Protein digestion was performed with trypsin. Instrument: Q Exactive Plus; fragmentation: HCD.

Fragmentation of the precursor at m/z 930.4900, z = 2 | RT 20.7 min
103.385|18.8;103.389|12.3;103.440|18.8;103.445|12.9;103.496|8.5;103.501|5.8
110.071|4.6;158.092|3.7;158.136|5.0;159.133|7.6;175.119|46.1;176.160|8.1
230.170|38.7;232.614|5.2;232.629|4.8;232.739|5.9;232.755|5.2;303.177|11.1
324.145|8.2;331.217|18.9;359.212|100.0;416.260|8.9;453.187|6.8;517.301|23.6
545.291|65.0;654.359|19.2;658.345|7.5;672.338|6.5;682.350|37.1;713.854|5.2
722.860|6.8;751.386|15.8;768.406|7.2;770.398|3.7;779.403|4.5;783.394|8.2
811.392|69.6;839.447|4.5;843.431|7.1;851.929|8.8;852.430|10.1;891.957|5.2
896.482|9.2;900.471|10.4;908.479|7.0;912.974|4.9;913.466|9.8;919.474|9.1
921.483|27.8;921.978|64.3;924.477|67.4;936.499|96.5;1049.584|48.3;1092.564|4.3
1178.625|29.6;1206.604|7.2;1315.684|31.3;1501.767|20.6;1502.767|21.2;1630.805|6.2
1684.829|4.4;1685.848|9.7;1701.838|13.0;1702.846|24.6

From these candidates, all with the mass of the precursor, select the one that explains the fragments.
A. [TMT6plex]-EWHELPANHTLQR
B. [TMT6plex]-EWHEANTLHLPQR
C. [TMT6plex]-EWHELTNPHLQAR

[TMT6plex]-EWHELPANHTLQR, labeled A. b and y ions with a match: 24 for A, 15 for B and 15 for C.

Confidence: confident
Annotated peaks: 175.119 is y_1, 303.177 is y_2, 416.260 is y_3, 768.406 is y_6, 839.447 is y_7, 936.499 is y_8, 1049.584 is y_9, 1178.625 is y_10, 1315.684 is y_11, 658.345 is y_11^2, 1501.767 is y_12, 751.386 is y_12^2, 359.212 is b_1, 545.291 is b_2, 682.350 is b_3, 811.392 is b_4, 924.477 is b_5, 1092.564 is b_7, 1206.604 is b_8, 672.338 is b_9^2, 722.860 is b_10^2, 779.403 is b_11^2, 1685.848 is b_12, 843.431 is b_12^2, 158.092 is y_1-17, 919.474 is y_8-17, 713.854 is b_10-18^2, 770.398 is b_11-18^2, 331.217 is a_1, 783.394 is a_4, 896.482 is a_5, 921.483 is prec-18^2, 921.978 is prec-17^2, 324.145 is WH internal, 453.187 is WHE internal, 110.071 is H immonium, 230.170 is tag ion, 1502.767 is y_12 isotope